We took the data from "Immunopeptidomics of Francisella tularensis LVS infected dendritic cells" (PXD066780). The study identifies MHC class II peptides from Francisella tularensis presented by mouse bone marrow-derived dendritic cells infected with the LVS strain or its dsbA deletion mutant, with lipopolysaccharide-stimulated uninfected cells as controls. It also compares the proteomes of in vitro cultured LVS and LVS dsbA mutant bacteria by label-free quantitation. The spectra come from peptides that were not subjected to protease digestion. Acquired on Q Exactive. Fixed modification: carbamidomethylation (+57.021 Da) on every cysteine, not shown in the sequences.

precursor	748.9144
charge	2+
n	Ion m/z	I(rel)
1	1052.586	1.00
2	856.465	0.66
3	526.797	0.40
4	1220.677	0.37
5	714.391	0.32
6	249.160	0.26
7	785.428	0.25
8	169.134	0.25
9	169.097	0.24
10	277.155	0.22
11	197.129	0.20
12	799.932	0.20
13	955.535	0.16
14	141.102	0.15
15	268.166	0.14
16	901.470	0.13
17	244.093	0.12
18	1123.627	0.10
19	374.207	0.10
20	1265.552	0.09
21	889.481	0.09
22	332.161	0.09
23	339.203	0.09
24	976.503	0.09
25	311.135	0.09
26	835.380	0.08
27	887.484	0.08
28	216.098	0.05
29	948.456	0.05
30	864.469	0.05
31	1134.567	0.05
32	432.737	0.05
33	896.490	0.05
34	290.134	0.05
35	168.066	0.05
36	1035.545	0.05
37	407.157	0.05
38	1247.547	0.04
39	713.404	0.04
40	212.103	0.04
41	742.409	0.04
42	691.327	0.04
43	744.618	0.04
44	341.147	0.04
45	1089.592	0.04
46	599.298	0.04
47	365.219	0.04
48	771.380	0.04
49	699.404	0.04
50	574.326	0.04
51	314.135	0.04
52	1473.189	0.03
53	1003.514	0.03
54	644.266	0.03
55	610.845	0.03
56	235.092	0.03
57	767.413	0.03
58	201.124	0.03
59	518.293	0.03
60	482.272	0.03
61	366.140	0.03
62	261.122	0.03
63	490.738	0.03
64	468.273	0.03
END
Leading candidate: IYPAPVAAPRTNGVA
Match confidence: very high
Mods: none; Molecular formula: C68H109N19O19; Theoretical neutral mass: 1495.8147 Da; Error: -0.3 ppm; Matched intensity: 70%; Bonds covered: 7 of 14; Protein: Protein FAM168A (Fam168a, Q8BGZ2); Organism: Mus musculus
Identified fragments:
141.102: internal-PA-CO
169.097: internal-PA
169.134: internal-PV-CO
197.129: internal-PV
216.098: internal-TN
249.160: a2
261.122: internal-YP
268.166: internal-APV
277.155: b2
332.161: internal-YPA
339.203: internal-APVA
365.219: internal-PAPV
374.207: b3
526.797: y11^2+
610.845: y13^2+
714.391: y7
767.413: y8-H2O
785.428: y8
856.465: y9
955.535: y10
1052.586: y11
1123.627: y12
1220.677: y13